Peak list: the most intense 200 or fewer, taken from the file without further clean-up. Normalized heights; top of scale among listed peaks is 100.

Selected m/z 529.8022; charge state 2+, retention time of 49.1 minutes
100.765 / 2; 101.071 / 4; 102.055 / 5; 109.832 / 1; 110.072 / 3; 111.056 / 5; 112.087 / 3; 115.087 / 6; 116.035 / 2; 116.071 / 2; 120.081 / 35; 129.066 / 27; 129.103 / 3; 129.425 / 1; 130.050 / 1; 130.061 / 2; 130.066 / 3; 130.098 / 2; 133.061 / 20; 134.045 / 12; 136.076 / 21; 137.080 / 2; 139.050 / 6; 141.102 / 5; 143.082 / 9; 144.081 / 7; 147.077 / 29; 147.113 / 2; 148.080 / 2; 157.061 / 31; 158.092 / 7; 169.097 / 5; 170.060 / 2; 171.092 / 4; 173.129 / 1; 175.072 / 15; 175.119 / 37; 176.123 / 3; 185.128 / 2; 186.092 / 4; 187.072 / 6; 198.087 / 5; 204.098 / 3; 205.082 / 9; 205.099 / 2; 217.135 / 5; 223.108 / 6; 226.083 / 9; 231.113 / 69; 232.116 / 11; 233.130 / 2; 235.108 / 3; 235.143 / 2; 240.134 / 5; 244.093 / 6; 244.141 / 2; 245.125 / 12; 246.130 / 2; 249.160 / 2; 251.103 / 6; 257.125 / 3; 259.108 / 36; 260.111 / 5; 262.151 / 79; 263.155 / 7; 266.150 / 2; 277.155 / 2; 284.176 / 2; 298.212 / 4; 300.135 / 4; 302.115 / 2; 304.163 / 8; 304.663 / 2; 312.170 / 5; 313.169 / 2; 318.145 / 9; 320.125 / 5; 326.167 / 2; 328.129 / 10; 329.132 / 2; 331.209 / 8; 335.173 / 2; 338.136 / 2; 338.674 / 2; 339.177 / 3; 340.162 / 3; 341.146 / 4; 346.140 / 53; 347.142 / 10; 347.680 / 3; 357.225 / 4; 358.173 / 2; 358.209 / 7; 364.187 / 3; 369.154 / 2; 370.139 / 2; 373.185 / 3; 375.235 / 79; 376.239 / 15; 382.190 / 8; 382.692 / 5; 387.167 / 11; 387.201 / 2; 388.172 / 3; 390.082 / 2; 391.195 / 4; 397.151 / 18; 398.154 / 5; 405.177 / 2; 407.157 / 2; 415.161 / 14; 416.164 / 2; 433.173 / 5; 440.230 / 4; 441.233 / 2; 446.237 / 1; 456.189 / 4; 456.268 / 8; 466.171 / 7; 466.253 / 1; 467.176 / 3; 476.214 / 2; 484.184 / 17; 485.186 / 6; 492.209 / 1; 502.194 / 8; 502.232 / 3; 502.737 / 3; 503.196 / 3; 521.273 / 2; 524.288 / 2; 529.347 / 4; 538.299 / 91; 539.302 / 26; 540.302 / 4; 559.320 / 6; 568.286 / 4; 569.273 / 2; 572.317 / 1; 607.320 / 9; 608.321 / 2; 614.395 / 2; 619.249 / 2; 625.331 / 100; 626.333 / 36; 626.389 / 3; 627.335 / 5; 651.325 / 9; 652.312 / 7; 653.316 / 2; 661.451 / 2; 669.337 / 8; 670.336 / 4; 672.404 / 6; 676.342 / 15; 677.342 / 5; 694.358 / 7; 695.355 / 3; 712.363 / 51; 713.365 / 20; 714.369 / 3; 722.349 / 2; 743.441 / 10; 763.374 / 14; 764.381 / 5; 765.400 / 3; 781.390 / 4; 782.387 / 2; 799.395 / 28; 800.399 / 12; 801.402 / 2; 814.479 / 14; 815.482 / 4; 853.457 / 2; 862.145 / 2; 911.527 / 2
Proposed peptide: FPAALIDGVR - 90%
Mass error: -2.1 ppm
Share of listed intensity explained: 9%
Cleavages seen: 8 of 9
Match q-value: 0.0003
Observed mass: 1057.590 Da
Order taken from the database: G8-V9
Fragment annotation: imm R-NH3 112.087, imm F 120.081, y1-NH3+ 158.092, y1+ 175.119, y1+ isotope 176.123, a2+ 217.135, y3+ 331.209, b4+ 387.201, y4+ 446.237, y9++ 456.268, y5+ 559.320, y6+ 672.404, y7+ 743.441, y8+ 814.479, y8+ isotope 815.482, y9+ 911.527

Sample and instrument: Species in the dataset: Homo sapiens and Mycobacterium tuberculosis H37Rv. Sample details: material: exhaled breath condensate; extract: total protein, trypsin digest. Proteolytic enzyme: trypsin. Source instrument: Q Exactive HF-X.